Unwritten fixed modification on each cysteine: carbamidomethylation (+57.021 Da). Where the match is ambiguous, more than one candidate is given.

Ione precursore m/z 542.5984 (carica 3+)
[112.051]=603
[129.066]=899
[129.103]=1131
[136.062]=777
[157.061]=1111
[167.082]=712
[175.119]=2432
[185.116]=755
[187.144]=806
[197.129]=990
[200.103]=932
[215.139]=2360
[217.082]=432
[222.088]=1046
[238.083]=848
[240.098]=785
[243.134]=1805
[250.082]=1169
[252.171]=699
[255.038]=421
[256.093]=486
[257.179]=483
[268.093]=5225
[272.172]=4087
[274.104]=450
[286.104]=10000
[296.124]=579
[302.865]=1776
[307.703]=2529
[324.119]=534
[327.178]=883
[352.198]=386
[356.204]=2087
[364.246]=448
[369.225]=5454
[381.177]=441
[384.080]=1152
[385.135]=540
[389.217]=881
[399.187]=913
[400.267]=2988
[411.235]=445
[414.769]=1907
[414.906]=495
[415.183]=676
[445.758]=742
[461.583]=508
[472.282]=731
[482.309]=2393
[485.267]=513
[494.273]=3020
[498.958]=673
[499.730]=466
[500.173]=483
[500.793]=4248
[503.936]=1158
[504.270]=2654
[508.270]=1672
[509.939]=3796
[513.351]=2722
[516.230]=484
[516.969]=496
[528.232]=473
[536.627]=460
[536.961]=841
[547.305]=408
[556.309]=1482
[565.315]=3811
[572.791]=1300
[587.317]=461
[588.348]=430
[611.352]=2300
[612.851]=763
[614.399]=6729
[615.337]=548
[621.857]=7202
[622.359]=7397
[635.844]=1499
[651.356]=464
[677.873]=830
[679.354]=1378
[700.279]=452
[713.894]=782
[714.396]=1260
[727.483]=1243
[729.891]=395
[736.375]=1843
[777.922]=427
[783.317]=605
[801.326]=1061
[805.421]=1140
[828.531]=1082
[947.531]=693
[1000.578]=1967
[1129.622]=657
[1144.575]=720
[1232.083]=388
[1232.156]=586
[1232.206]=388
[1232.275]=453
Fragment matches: 175.119 (y1), 272.172 (y2), 400.267 (y3), 513.351 (y4), 257.179 (y4 2+), 614.399 (y5), 307.703 (y5 2+), 727.483 (y6), 364.246 (y6 2+), 828.531 (y7), 414.769 (y7 2+), 472.282 (y8 2+), 1000.578 (y9), 500.793 (y9 2+), 1129.622 (y10), 565.315 (y10 2+), 621.857 (y11 2+), 414.906 (y11 3+), 729.891 (y13 2+), 255.038 (b2), 384.080 (b3), 556.309 (y10-H2O 2+), 612.851 (y11-H2O 2+), 157.061 (b2-H3PO4), 286.104 (b3-H3PO4), 399.187 (b4-H3PO4), 528.232 (b5-H3PO4), 700.279 (b7-H3PO4), 801.326 (b8-H3PO4), 509.939 (precursor-H3PO4 3+), 187.144 (internal TI-CO), 197.129 (internal TI-H2O), 215.139 (internal TI), 217.082 (internal SE), 243.134 (internal EL), 256.093 (internal GDT-H2O), 274.104 (internal GDT), 415.183 (internal LEGD), 622.359 (y11 2+ M+1)
Suggested sequence: S[Phospho]SELEGDTITLKPR
Estimated confidence: uncertain, 60%
Other possibilities: SS[Phospho]ELEGDTITLKPR - uncertain, 40%
Positional isomers that this scan does not fully resolve.
Protein's organism: Homo sapiens

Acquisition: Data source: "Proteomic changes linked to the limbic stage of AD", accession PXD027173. The sample under study is from Homo sapiens. Experimental condition: material: brain tissue, entorhinal cortex; clinical group: Alzheimer's disease (Braak stage III-IV); extract: Fe(III)-IMAC phosphopeptide enrichment. Peptides were produced with trypsin as the protease. MS instrument: Q Exactive HF | fragmentation: HCD.